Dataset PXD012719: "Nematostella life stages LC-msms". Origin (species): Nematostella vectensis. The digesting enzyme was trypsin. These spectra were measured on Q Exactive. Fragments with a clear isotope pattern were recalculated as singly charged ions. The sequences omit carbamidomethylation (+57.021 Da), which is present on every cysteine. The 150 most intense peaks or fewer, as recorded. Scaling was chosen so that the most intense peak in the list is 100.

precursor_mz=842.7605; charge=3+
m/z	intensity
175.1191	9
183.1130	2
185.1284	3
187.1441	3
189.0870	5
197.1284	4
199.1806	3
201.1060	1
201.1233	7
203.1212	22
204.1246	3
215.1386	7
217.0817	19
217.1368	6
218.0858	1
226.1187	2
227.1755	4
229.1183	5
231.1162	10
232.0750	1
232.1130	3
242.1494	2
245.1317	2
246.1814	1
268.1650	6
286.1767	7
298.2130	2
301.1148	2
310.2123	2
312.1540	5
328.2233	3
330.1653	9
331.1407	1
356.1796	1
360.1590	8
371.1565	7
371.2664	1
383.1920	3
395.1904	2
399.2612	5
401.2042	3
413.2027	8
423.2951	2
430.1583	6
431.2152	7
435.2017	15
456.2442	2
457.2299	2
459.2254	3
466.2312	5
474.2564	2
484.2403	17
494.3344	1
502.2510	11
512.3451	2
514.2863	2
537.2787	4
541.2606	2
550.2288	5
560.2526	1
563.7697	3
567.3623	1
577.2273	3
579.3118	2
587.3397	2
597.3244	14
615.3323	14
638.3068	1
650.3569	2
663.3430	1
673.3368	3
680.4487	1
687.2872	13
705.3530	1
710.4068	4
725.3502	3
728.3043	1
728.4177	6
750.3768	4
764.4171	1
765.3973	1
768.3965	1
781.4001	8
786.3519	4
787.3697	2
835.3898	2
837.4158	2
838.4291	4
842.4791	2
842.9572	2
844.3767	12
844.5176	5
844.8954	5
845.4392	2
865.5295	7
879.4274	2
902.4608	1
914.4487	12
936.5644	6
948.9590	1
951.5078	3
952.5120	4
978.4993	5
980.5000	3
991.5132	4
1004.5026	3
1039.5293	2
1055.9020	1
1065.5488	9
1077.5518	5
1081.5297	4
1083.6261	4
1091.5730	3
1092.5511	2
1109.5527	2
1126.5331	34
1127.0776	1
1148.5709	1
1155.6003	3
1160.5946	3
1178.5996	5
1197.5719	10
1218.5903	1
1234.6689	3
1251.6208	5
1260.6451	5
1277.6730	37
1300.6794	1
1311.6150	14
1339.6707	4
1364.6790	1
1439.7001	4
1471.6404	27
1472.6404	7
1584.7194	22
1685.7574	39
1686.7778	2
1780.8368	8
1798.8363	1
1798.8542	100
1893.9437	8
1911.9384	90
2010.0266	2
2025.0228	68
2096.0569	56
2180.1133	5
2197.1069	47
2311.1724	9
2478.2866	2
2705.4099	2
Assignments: 1798.8542 (y15), 1911.9384 (y16), 2025.0228 (y17), 2096.0569 (y18), 2197.1069 (y19), 1685.7574 (y14), 1126.5331 (y9), 1471.6404 (y12), 1584.7194 (y13), 217.0817 (b2), 484.2403 (b5-H2O), 435.2017 (y3), 1311.6150 (y11), 597.3244 (b6-H2O), 615.3323 (b6), 687.2872 (y5), 914.4487 (y7), 502.2510 (b5), 1197.5719 (y10), 330.1653 (b3), 175.1191 (y1), 413.2027 (b4-H2O), 1780.8368 (y15-H2O), 1893.9437 (y16-H2O), 286.1767 (int. LTA), 1472.6404 (y12 isotope), 431.2152 (b4), 201.1233 (int. DL-CO), 215.1386 (int. LT), 728.4177 (b7), 268.1650 (int. LTA-H2O), 399.2612 (int. LTAL), 189.0870 (a2), 312.1540 (b3-H2O), 229.1183 (int. DL), 550.2288 (y4), 197.1284 (int. LT-H2O), 710.4068 (b7-H2O), 786.3519 (y6), 227.1755 (int. LI), 563.7697 (y9++), 401.2042 (int. DLTA), 328.2233 (int. ILT), 187.1441 (int. LT-CO), 1004.5026 (y17-NH3++), 185.1284 (int. AL), 1155.6003 (y20++), 199.1806 (int. LI-CO), 587.3397 (a6), 298.2130 (int. ALI), 310.2123 (int. ILT-H2O), 1039.5293 (y18-H2O++), 474.2564 (a5), 218.0858 (b2 isotope)
Ranking: {"TDLTALILTLCNAPDKVHDMER": "confident"}
Modifications: only the fixed ones | Mass error: -0.8 ppm | Backbone bonds with an ion: 18 of 21 | Protein: RING-type E3 ubiquitin transferase (NEMVEDRAFT_v1g244505, A7SDG7) | Residues: 254-275 | Taxon: Nematostella vectensis